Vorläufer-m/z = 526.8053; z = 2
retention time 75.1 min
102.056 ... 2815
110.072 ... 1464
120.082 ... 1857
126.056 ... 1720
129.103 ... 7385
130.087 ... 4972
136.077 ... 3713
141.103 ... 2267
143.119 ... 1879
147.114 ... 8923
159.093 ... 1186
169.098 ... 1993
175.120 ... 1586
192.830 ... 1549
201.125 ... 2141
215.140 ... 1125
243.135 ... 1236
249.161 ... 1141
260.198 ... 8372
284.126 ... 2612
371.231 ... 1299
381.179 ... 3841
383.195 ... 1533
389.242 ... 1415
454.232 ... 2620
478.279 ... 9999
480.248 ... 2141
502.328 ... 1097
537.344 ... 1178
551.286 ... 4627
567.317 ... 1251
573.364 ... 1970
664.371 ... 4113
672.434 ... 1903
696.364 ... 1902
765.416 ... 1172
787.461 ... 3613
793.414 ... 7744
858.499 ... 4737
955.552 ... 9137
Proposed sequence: PPADVAIELK
Match confidence: 0.99
Modifications: none
Calculated mass: 1051.5914 Da
Error: +4.4 ppm
Share of listed intensity explained: 83%
Backbone bonds with an ion: 9 of 9
Protein's organism: Homo sapiens
Observed mass: 1051.596 Da
Order taken from the database: none
Fragment matches: {"147.114": "y1", "260.198": "y2", "389.242": "y3", "502.328": "y4", "573.364": "y5", "672.434": "y6", "787.461": "y7", "858.499": "y8", "955.552": "y9", "478.279": "y9++", "381.179": "b4", "480.248": "b5", "551.286": "b6", "664.371": "b7", "793.414": "b8", "129.103": "y1-H2O", "130.087": "y1-NH3", "371.231": "y3-H2O", "765.416": "a8", "141.103": "int PA-CO", "169.098": "int PA", "215.140": "int IE-CO", "243.135": "int IE", "284.126": "int PAD", "383.195": "int PADV", "454.232": "int PADVA", "567.317": "int PADVAI", "102.056": "immonium E"}

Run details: The sample was sourced from Homo sapiens. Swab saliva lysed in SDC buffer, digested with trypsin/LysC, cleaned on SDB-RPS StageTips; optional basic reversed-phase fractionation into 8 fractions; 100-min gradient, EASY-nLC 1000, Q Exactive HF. The sample: material: saliva; clinical group: healthy. The method of fragmentation was HCD.